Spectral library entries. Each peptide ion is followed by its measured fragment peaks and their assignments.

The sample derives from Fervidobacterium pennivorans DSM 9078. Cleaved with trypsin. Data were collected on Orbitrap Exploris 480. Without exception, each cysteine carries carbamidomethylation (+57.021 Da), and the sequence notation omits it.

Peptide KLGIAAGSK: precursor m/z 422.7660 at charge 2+
```
[120.081, 84]
[129.102, 1000] [y1-H2O]
[130.086, 732] [y1-NH3]
[136.076, 289]
[141.066, 37]
[147.113, 718] [y1]
[157.097, 160]
[159.077, 50]
[175.107, 313]
[185.092, 127]
[197.165, 82]
[203.103, 160]
[216.135, 36] [y2-H2O]
[226.552, 169]
[231.098, 43]
[234.146, 56] [y2]
[242.150, 41] [int GIA]
[242.186, 54] [b2]
[248.160, 83]
[249.160, 450]
[260.197, 207]
[277.155, 98]
[291.166, 112] [y3]
[346.184, 45]
[362.203, 137] [y4]
[390.693, 54]
[391.195, 153]
[414.256, 60] [precursor-NH3^2+]
[433.242, 121] [y5]
[509.271, 79]
[510.275, 136]
[603.346, 394] [y7]
[621.308, 41]
[622.312, 84]
[639.316, 116]
[640.318, 230]
[716.429, 283] [y8]
[724.358, 39]
[741.367, 89]
[742.370, 171]
```
Probability correct: 99%